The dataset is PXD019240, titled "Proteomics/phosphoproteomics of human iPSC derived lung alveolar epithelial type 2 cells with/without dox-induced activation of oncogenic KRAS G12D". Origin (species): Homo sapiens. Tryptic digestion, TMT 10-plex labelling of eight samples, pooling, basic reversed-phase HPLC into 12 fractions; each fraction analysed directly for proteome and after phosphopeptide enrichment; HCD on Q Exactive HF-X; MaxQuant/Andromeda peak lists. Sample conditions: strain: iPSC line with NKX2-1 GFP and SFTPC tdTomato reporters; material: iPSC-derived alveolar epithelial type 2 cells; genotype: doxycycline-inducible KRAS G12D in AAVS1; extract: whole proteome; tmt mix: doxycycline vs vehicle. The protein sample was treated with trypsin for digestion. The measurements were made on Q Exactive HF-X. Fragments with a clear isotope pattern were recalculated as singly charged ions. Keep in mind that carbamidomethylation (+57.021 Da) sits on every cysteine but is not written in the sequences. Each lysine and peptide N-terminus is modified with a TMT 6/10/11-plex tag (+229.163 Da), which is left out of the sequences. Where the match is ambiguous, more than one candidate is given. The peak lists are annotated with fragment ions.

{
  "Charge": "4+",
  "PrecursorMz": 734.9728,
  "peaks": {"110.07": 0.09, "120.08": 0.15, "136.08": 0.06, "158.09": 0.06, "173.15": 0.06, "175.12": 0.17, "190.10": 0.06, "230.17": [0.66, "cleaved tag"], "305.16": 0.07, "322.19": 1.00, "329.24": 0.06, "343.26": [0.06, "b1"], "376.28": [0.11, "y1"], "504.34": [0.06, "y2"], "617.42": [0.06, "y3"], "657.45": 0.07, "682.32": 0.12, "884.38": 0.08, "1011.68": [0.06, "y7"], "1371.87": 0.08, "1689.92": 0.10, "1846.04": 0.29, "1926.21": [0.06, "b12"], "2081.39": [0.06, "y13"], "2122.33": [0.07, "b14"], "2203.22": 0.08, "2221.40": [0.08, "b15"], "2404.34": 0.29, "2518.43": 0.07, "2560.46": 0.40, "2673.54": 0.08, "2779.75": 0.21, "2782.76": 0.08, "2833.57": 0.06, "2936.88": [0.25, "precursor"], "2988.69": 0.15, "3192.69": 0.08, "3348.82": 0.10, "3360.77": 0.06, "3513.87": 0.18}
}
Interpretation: IGLVEDLNKGAKPVVVLQK
Confidence: very likely
Modifications: only the fixed ones; Calculated monoisotopic mass: 2935.8609 Da; Matched intensity: 26%; Cleavages seen: 8 of 18; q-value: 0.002; Protein: Nipped-B-like protein (NIPBL, Q6KC79); Observed mass: 2935.862 Da